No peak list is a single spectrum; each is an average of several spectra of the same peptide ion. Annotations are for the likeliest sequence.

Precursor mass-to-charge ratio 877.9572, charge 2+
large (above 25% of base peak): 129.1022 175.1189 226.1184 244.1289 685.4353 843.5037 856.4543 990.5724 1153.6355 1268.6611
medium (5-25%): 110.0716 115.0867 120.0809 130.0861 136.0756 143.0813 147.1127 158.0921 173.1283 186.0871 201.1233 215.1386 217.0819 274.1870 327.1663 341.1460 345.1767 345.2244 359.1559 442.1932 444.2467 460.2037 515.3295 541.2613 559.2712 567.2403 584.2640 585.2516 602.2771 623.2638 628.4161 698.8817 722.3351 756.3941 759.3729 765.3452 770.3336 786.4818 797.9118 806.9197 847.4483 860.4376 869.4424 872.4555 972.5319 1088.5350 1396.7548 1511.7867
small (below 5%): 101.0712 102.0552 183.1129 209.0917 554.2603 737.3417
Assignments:
  175.1189 y1 +R
  274.1870 y2 +V
  345.2244 y3 +A
  515.3295 y5 +GI
  628.4161 y6 +L
  685.4353 y7 +G
  786.4818 y8 +T
  843.5037 y9 +G
  990.5724 y10 +F
  1153.6355 y11 +Y
  1268.6611 y12 +D
  1396.7548 y13 +K
  698.8817 y13^2
  1511.7867 y14 +D
  756.3941 y14^2
  806.9197 y15^2 +T
  143.0813 b1 +[Carbamyl]-V
  244.1289 b2 +T
  359.1559 b3 +D
  602.2771 b5 +KD
  765.3452 b6 +Y
  158.0921 y1-17
  797.9118 y15-18^2
  226.1184 b2-18
  341.1460 b3-18
  584.2640 b5-18
  585.2516 b5-17
  115.0867 a1
  737.3417 a6
  869.4424 parent-17^2
  217.0819 internal-TD
  327.1663 internal-TDK-18
  345.1767 internal-TDK
  460.2037 internal-TDKD
  554.2603 internal-KDYF
  120.0809 imm(F)
  136.0756 imm(Y)
Peptide: [Carbamyl]-VTDKDYFGTGLGIAVR [99%]
Molecular formula: C78H123N21O25
Theoretical neutral mass: 1753.8999 Da
Intensity explained: 72%
Bonds covered: 14 of 15
Species: Escherichia coli

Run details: Material from Escherichia coli was analysed. Acquired with HCD fragmentation.